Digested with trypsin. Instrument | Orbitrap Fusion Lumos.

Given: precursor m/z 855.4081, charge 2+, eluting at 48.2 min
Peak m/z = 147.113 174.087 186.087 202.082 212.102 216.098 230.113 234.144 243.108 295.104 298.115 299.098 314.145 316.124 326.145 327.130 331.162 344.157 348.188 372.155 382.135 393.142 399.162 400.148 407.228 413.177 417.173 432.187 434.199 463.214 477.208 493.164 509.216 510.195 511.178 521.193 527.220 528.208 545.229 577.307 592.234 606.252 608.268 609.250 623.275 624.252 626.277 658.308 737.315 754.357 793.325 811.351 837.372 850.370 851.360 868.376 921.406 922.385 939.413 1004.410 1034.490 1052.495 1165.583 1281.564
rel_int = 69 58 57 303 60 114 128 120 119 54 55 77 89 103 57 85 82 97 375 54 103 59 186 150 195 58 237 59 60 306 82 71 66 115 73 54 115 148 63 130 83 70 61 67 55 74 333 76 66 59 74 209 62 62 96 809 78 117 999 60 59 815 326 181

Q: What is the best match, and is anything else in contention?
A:
#1 NSNTQIIAGGQYDNSK: 99%

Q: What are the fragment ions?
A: y1 = 147.113, y2 = 234.144, y3 = 348.188, y4 = 463.214, y5 = 626.277, y7 = 811.351, y8 = 868.376, y9 = 939.413, y10 = 1052.495, y11 = 1165.583, b2 = 202.082, b3 = 316.124, b4 = 417.173, b5 = 545.229, b6 = 658.308, y3-NH3 = 331.162, y5-H2O = 608.268, y5-NH3 = 609.250, y6-NH3 = 737.315, y8-H2O = 850.370, y8-NH3 = 851.360, y9-H2O = 921.406, y9-NH3 = 922.385, y10-H2O = 1034.490, b3-H2O = 298.115, b3-NH3 = 299.098, b4-H2O = 399.162, b4-NH3 = 400.148, b5-H2O = 527.220, b5-NH3 = 528.208, a2 = 174.087, GQ internal = 186.087, TQ-H2O internal = 212.102, NT internal = 216.098, TQ internal = 230.113, GGQ internal = 243.108, AGGQ internal = 314.145, NTQ-H2O internal = 326.145, NTQ internal = 344.157, YDN internal = 393.142

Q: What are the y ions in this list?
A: y1, y2, y3, y4, y5, y7, y8, y9, y10 and y11.

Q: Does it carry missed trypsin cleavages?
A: No, none.

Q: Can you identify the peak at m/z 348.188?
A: The ion observed at m/z 348.188 is y3. It represents the last 3 residues (NSK), charge 1+.

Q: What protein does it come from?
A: Multifunctional fusion protein (g.33760, A0A1B6GJ23, Cuerna arida), residues 416 to 431.